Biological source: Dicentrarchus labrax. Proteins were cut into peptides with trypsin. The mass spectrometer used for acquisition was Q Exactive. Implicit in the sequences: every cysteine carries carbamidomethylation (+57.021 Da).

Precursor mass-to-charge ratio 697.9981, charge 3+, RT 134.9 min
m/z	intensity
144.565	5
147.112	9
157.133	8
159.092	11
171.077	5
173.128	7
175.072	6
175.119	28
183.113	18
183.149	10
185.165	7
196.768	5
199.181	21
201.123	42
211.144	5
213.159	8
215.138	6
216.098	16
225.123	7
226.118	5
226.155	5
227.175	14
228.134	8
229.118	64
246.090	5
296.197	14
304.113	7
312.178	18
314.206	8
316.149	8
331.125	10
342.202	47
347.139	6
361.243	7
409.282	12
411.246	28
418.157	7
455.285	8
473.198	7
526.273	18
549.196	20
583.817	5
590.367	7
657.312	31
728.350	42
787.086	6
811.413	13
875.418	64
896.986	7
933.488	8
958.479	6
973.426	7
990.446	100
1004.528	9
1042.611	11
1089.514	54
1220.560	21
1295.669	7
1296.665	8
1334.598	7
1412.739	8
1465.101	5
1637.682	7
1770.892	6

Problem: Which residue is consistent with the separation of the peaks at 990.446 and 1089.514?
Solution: The gap is 99.068, which matches valine (V), residue mass 99.068.

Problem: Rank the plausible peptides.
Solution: LDLLSDTNMVDFAMDVHR
Posterior probability: 99%

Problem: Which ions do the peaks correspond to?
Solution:
* 990.45 = y8
* 875.42 = y7
* 229.12 = b2
* 1089.51 = y9
* 342.20 = b3
* 201.12 = a2
* 728.35 = y6
* 657.31 = y5
* 411.25 = y3
* 175.12 = y1
* 199.18 = int. LL-28
* 1220.56 = y10
* 526.27 = y4
* 312.18 = y2
* 216.10 = int. TN
* 227.18 = int. LL
* 331.13 = int. DTN
* 455.29 = b4
* 314.21 = a3
* 316.15 = int. LSD
* 973.43 = y8-17
* 418.16 = int. SDTN
* 304.11 = int. SDT
* 1334.60 = y11
* 347.14 = int. TNM
* 246.09 = int. NM

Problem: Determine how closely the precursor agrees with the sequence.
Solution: We calculate m/z 697.9994, so the error is -1.9 ppm.